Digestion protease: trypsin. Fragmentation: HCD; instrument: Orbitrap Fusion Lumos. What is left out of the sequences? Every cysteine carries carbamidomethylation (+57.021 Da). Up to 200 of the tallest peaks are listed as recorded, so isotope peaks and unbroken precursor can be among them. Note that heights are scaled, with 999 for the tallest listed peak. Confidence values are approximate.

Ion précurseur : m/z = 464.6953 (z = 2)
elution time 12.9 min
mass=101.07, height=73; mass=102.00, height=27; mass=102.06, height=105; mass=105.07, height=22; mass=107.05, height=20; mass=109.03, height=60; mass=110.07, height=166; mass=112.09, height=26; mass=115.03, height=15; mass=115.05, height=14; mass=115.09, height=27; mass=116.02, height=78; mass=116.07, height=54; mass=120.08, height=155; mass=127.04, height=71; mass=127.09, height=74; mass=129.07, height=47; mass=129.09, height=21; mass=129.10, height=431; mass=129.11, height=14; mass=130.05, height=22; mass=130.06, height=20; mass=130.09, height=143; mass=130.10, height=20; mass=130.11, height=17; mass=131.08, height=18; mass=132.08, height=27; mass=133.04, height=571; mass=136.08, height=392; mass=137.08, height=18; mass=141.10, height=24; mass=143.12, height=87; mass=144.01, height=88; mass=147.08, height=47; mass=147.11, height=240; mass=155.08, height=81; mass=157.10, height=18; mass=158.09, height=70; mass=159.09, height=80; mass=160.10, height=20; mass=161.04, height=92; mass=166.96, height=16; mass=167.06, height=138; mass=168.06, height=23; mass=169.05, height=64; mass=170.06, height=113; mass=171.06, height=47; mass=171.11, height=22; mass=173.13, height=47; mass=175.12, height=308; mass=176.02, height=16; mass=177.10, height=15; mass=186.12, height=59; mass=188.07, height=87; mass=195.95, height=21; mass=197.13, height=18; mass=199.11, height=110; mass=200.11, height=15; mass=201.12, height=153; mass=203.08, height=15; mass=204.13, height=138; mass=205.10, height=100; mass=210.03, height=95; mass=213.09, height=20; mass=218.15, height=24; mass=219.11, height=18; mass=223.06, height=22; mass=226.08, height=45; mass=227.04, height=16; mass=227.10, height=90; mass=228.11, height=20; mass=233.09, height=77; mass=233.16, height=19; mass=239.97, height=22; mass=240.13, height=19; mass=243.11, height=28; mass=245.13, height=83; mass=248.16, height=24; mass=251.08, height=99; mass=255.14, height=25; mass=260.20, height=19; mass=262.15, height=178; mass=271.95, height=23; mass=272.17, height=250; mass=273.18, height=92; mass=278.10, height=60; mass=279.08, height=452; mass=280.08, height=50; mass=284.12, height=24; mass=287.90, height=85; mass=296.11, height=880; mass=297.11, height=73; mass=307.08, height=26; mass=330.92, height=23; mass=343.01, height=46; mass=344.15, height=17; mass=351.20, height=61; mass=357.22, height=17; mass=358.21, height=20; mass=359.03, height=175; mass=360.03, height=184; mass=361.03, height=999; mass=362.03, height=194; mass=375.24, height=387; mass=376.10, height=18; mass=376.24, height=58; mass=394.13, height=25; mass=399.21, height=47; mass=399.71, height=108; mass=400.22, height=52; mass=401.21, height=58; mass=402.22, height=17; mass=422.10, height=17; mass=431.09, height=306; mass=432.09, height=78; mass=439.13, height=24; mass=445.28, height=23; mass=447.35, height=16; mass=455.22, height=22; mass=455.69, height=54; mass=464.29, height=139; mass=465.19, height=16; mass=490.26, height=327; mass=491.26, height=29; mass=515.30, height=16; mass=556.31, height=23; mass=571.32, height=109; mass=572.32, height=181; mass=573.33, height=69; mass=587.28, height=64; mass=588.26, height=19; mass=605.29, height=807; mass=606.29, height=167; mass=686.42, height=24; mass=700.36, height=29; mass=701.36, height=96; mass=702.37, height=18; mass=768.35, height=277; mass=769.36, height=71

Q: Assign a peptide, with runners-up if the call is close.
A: CYDDLSR
Confidence in the match: very high

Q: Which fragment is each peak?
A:
* 112.09 = imm. R-NH3
* 129.11 = imm. R
* 133.04 = a1
* 136.08 = imm. Y
* 137.08 = imm. Y iso1
* 158.09 = y1-NH3
* 175.12 = y1
* 245.13 = y2-NH3
* 262.15 = y2
* 296.11 = a2
* 297.11 = a2 iso1
* 344.15 = internal DDL
* 357.22 = y3-H2O
* 358.21 = y3-NH3
* 375.24 = y3
* 376.24 = y3 iso1
* 394.13 = internal YDD
* 439.13 = b3
* 455.69 = p-H2O^2+
* 490.26 = y4
* 491.26 = y4 iso1
* 587.28 = y5-H2O
* 588.26 = y5-NH3
* 605.29 = y5
* 606.29 = y5 iso1
* 768.35 = y6
* 769.36 = y6 iso1

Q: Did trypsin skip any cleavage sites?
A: Count: 0.

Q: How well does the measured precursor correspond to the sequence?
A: Theory gives m/z 464.6951; the error is then +0.4 ppm.

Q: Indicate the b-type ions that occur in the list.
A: b3.